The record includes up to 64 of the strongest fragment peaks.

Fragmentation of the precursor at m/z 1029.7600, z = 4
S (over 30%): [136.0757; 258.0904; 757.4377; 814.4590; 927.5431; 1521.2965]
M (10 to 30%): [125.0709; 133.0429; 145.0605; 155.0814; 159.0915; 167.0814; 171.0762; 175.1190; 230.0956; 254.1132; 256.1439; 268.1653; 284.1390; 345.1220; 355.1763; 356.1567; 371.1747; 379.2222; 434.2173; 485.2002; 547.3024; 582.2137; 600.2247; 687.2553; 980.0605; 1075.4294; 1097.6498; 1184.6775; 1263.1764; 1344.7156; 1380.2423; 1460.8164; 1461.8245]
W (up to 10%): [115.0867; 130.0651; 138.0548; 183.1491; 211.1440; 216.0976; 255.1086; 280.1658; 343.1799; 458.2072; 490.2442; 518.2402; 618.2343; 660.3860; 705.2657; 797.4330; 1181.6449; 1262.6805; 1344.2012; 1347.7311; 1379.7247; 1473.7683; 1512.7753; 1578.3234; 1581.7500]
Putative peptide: SGAGTEDSPC(+57.02)IPWAYYSTVDRVKDLYSGLIGPLIVC(+57.02)R
Assignment confidence: firm, 99%
Chemical formula: C183H283N47O57S2 | Calculated monoisotopic mass: 4115.0132 Da | Precursor error: -0.6 ppm | Backbone bonds with an ion: 20 of 36 | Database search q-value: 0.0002 | Source protein: Ceruloplasmin (Cp, P13635) | Residues the ladder does not order: S1-G2, G4-D7, P9-I11, P12-W13, Y16-D20, R21-D24, G28-L29, V35-C36
Identified fragments: y7 at 814.4590; int PC(+57.02) at 258.0904; immonium Y at 136.0757; y8 at 927.5431; y26++ at 1521.2965; y6 at 757.4377; int PWA at 355.1763; int PW at 284.1390; int PW-CO at 256.1439; immonium C(cam) at 133.0429; int PC(+57.02)I at 371.1747; y4 at 547.3024; y10 at 1097.6498; b5-H2O at 356.1567; y1 at 175.1190; b2 at 145.0605; b8-H2O at 687.2553; y22++ M+1 at 1263.1764; y3 at 434.2173; int GP at 155.0814; immonium W at 159.0915; b6-H2O at 485.2002; y11 at 1184.6775; b11 at 1075.4294; int SPC(+57.02) at 345.1220; y13 M+1 at 1461.8245; y13 at 1460.8164; b7-H2O at 600.2247; int PC(+57.02)-CO at 230.0956; int IGP at 268.1653; y6++ at 379.2222; y17++ at 980.0605; int SPC(+57.02)I at 458.2072; int IP-CO at 183.1491; y26-NH3++ at 1512.7753; b3 at 216.0976; y12 at 1347.7311; int IP at 211.1440; y24++ at 1379.7247; b7 at 618.2343; b4-H2O at 255.1086; int PWAY at 518.2402; y7-NH3 at 797.4330; y5 at 660.3860; y23++ at 1344.2012; b8 at 705.2657; y22++ at 1262.6805

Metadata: Sample source (organism): Rattus norvegicus. The sample: method: nanoLC-MS/MS, data-dependent acquisition, label-free. The digest was prepared with trypsin.